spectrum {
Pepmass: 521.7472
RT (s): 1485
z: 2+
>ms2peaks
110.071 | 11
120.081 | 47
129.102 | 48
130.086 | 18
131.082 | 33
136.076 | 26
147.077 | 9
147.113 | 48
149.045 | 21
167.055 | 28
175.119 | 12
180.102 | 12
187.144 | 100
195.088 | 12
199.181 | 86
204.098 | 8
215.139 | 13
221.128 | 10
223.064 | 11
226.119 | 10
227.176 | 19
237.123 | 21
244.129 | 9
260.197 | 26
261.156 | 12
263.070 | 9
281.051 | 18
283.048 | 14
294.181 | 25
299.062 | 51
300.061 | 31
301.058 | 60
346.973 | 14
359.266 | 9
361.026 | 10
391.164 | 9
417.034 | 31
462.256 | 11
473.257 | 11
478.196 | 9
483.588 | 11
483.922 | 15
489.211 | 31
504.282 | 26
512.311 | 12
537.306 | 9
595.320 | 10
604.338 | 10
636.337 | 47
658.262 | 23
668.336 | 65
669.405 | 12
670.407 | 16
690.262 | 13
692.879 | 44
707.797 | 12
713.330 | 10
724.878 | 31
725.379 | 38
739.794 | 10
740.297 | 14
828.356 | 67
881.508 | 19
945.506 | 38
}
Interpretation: TLDAM[Dioxidation]AFNK (confidence 70%) / anything else (confidence 30%)
Neutral mass: 1041.480 Da
Fragment ions: 120.081 = imm(F) | 129.102 = y1-H2O | 130.086 = y1-NH3 | 147.113 = y1 | 187.144 = a2 | 215.139 = b2 | 244.129 = y2-NH3 | 261.156 = y2 | 713.330 = y6 | 828.356 = y7

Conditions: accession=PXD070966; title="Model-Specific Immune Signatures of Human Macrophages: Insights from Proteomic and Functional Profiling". Sample organism: Homo sapiens. The peptides come from proteins digested with trypsin. Instrument = Orbitrap Exploris 480; fragmentation = HCD.